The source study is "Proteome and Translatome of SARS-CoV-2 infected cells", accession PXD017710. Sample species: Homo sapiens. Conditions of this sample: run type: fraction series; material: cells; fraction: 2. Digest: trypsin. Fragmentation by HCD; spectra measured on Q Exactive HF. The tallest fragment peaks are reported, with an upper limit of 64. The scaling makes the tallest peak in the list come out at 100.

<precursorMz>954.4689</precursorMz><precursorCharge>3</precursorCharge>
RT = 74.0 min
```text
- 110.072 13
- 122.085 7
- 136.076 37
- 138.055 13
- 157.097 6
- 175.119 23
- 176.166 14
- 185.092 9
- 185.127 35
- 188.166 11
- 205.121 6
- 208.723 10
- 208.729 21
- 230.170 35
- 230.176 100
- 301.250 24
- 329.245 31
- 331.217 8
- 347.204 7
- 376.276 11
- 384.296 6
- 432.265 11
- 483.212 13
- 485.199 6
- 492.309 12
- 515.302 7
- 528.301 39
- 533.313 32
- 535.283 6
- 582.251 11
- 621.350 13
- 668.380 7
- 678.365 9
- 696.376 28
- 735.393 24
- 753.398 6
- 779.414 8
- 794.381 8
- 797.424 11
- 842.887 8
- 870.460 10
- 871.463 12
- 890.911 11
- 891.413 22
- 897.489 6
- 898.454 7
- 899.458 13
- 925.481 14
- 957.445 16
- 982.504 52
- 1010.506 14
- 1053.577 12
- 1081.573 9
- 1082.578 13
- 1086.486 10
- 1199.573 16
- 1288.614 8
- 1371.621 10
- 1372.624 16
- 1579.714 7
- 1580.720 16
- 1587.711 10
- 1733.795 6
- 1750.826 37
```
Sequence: (+229.16)-TTTYTQGVPPSQGDLEYQMSTTAR (prob. 0.99)
Theoretical neutral mass: 2860.3752 Da; Mass error: +3.4 ppm; Backbone bonds with an ion: 16 of 23; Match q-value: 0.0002; Observed mass: 2860.385 Da
Ions assigned: 136.076 [imm Y], 175.119 [y1], 230.170 [intact tag], 331.217 [b1], 347.204 [y3], 432.265 [b2], 485.199 [internal-PSQGD], 515.302 [b3-H2O], 533.313 [b3], 535.283 [y5], 582.251 [internal-PPSQGD], 668.380 [a4], 678.365 [b4-H2O], 696.376 [b4], 779.414 [b5-H2O], 794.381 [y7], 797.424 [b5], 890.911 [y16²⁺], 891.413 [y16²⁺ M+1], 897.489 [a6], 925.481 [b6], 957.445 [y8], 982.504 [b7], 1053.577 [a8], 1081.573 [b8], 1086.486 [y9], 1199.573 [y10], 1371.621 [y12], 1372.624 [y12 M+1]